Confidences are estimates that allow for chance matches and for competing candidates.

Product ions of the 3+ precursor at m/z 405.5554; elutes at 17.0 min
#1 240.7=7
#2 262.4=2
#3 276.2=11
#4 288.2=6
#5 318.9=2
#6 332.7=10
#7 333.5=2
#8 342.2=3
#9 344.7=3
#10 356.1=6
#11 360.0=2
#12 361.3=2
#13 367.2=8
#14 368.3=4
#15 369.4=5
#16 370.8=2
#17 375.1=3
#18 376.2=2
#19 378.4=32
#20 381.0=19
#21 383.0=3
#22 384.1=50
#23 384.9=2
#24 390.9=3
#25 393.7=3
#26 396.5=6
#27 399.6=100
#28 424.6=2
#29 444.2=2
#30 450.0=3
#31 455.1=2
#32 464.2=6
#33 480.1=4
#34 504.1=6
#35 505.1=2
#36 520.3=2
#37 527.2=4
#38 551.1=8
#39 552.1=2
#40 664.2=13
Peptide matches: {"[TMT6plex]-HLAC[Carbamidomethyl]SEIR": 0.99}
Mods: a TMT 6/10/11-plex tag on the N-terminus and carbamidomethylation on C4; Elemental formula: C48[13C]4H88N15[15N]O15S; Precursor error: +0.3 ppm; Cleavages seen: 5 of 7; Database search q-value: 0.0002; Taxon: Mus musculus; Measured neutral mass: 1213.644 Da; Residues the ladder does not order: S5-E6, I7-R8
Peak labels: 276.2 -> b3^2; 288.2 -> y2; 332.7 -> y5^2; 356.1 -> b4^2; 367.2 -> b1; 464.2 -> b6^2; 480.1 -> b2; 504.1 -> y4; 505.1 -> y4+i; 551.1 -> b3; 552.1 -> b3+i; 664.2 -> y5

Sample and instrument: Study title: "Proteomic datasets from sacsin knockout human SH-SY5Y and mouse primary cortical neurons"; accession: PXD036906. Material from Mus musculus was analysed. The peptides come from proteins digested with trypsin. Fragmentation was carried out by CID. Fragment masses are of low resolution, good to about 0.5 m/z.